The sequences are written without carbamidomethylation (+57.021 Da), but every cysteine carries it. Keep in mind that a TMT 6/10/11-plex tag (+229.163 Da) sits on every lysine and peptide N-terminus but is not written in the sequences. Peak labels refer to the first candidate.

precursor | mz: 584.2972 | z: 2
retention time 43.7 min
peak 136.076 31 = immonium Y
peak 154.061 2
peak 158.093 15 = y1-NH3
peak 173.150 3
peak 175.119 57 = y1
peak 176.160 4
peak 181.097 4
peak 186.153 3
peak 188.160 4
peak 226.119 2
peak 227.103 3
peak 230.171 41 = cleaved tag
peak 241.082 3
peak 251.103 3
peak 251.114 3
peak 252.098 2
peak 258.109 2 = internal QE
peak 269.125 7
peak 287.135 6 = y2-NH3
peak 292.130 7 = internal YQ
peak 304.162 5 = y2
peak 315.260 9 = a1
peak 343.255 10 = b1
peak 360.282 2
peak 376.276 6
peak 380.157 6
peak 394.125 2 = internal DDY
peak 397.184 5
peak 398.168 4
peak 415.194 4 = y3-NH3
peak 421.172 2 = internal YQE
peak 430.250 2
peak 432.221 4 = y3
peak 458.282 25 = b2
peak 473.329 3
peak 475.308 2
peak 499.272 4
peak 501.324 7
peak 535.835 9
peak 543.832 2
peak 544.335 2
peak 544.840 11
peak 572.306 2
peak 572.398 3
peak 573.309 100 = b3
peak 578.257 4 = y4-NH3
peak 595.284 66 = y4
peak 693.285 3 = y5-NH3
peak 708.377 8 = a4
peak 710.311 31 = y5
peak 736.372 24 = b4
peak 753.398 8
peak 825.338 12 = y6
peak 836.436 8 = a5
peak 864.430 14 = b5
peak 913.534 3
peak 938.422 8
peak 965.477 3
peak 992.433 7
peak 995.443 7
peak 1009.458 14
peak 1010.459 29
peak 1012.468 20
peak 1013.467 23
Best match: LDDYQER
Assignment confidence: 0.99
Other possibilities: none
Molecular formula: C47[13C]4H79N12[15N]O18 | Share of listed intensity explained: 68%

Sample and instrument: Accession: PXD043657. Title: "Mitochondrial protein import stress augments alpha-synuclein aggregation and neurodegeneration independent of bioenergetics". The sample material stems from Mus musculus. Experimental condition: material: spinal cord, Triton X-100 insoluble fraction; extract: 0.5% Triton X-100 insoluble fraction. Cleavage enzyme: trypsin. Data were collected on Orbitrap Fusion Lumos.